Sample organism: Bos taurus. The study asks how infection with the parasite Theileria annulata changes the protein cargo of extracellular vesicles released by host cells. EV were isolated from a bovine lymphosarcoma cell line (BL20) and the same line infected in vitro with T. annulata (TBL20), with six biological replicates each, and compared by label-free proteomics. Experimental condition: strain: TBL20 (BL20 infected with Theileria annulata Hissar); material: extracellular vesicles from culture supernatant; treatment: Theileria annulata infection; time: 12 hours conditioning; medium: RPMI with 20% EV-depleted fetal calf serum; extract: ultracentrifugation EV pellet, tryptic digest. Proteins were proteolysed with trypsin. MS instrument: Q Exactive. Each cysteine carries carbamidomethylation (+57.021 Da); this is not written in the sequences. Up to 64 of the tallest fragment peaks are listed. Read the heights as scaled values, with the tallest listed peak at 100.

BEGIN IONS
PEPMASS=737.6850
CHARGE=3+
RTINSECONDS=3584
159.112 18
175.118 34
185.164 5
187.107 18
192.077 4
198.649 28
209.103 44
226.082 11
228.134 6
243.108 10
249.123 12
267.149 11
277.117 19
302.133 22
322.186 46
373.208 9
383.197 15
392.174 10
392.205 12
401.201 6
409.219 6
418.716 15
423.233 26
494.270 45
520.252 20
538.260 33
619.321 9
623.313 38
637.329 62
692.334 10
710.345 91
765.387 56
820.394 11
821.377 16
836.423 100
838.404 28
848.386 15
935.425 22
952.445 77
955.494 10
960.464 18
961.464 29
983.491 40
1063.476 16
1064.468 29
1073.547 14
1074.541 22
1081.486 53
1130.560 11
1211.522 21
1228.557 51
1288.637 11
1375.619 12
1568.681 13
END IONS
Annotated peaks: 175.118 (y1 +R), 423.233 (y3 +TF), 494.270 (y4 +A), 623.313 (y5 +E), 710.345 (y6 +S), 838.404 (y7 +Q), 952.445 (y8 +N), 1081.486 (y9 +E), 1228.557 (y10 +F), 1375.619 (y11 +F), 209.103 (b2 +AH), 322.186 (b3 +L), 409.219 (b4 +S), 538.260 (b5 +E), 637.329 (b6 +V), 765.387 (b7 +Q), 383.197 (b7^2), 836.423 (b8 +A), 418.716 (b8^2), 983.491 (b9 +F), 1130.560 (b10 +F), 692.334 (y6-18), 820.394 (y7-18), 821.377 (y7-17), 935.425 (y8-17), 1063.476 (y9-18), 1064.468 (y9-17), 1211.522 (y10-17), 520.252 (b5-18), 619.321 (b6-18), 955.494 (a9), 228.134 (VQ internal), 243.108 (NQ internal), 249.123 (TF internal), 277.117 (FE internal), 302.133 (EAT internal)
Proposed sequence: AHLSEVQAFFENQSEATFR (confidence 0.98)
Modified residues: none; Molecular formula: C98H143N27O32; Monoisotopic mass: 2210.0392 Da; Error: -2.7 ppm; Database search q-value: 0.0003; Species: Bos taurus; Measured neutral mass: 2210.033 Da; Order not fixed by the main ion series: A1-H2, T17-F18